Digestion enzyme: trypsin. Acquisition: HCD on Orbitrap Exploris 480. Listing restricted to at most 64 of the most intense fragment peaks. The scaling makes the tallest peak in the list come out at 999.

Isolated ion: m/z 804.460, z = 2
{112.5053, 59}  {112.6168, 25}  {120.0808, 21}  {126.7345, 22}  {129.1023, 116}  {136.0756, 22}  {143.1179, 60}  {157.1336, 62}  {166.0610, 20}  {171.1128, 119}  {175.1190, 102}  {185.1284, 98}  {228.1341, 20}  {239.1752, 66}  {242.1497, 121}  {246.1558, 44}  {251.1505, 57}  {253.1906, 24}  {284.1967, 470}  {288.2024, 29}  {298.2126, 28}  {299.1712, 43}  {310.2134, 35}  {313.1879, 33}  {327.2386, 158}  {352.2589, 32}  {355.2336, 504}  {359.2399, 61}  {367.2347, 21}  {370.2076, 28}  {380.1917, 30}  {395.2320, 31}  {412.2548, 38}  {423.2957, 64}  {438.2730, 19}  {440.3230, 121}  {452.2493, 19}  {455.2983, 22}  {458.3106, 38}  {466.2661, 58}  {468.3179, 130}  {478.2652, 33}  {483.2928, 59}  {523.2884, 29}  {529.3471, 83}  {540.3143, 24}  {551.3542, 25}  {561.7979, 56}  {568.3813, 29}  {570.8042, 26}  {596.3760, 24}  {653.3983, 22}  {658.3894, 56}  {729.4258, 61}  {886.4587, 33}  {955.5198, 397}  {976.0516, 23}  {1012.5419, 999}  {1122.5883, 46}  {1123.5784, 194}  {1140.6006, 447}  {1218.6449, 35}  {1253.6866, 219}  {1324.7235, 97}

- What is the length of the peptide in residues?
  Length: 16 residues.

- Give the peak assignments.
  143.1179 [a2]; 157.1336 [int(LA-28)]; 171.1128 [b2]; 175.1190 [y1]; 185.1284 [int(LA)]; 242.1497 [int(LQ)]; 246.1558 [y2]; 284.1967 [b3]; 298.2126 [int(LLA)]; 299.1712 [int(LQG)]; 313.1879 [int(ALQ)]; 327.2386 [a4]; 355.2336 [b4]; 359.2399 [y3]; 370.2076 [int(ALQG)]; 440.3230 [a5]; 458.3106 [y4]; 468.3179 [b5]; 478.2652 [y9^2+]; 529.3471 [y5]; 561.7979 [y11-18^2+]; 568.3813 [a6]; 570.8042 [y11^2+]; 596.3760 [b6]; 653.3983 [b7]; 658.3894 [y6]; 729.4258 [y7]; 955.5198 [y9]; 1012.5419 [y10]; 1122.5883 [y11-18]; 1123.5784 [y11-17]; 1140.6006 [y11]; 1253.6866 [y12]; 1324.7235 [y13]

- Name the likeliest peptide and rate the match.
  #1 GLLALQGPEAEAVLAR (confident)

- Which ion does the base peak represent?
  The annotation at m/z 1012.5419 is y10, which stands for the last 10 residues (GPEAEAVLAR), charge 1+.

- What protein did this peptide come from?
  aminomethyltransferase (Pden_2348, A1B4J4), residues 143 to 158.